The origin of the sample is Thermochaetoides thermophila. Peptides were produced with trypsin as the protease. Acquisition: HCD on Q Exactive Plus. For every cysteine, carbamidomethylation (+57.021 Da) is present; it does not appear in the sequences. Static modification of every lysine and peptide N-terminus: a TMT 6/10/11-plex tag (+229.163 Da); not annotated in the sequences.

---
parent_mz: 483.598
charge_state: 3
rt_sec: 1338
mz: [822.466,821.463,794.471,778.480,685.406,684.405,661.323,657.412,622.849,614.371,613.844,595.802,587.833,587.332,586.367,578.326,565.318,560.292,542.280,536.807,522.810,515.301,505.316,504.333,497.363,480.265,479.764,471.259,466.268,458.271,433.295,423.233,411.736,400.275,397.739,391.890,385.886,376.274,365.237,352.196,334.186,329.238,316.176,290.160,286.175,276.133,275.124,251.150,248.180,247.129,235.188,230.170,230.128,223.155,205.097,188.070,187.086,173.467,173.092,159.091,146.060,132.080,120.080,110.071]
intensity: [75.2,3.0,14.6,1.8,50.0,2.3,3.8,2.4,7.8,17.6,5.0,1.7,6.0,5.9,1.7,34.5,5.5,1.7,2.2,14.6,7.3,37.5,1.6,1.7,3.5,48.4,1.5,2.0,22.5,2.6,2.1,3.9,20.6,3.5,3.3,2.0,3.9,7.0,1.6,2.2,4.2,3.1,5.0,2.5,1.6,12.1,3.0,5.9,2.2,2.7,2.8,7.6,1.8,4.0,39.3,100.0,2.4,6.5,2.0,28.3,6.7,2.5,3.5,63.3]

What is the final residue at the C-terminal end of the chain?
Tryptophan, written W.

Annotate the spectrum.
822.466 b6 | 110.071 imm(H) | 685.406 b5 | 480.265 b7^2 | 205.097 y1 | 515.301 b3 | 578.326 b9-H2O^2 | 159.091 imm(W) | 411.736 b6^2 | 614.371 b4 | 794.471 a6 | 536.807 b8^2 | 276.133 y2 | 622.849 b10^2 | 230.170 tag ion | 587.833 b9^2+i | 587.332 b9^2 | 251.150 internal-HI | 613.844 b10-H2O^2 | 334.186 internal-HIT-H2O | 223.155 internal-HI-CO | 423.233 internal-HITA | 400.275 b2 | 329.238 b1 | 275.124 internal-HH | 247.129 internal-HH-CO | 187.086 y1-H2O | 657.412 a5 | 352.196 internal-HIT | 471.259 b7-H2O^2 | 173.092 internal-TA | 286.175 internal-ITA

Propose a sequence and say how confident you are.
VADVAHHITAW
Confidence in the match: confident

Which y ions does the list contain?
y1 and y2.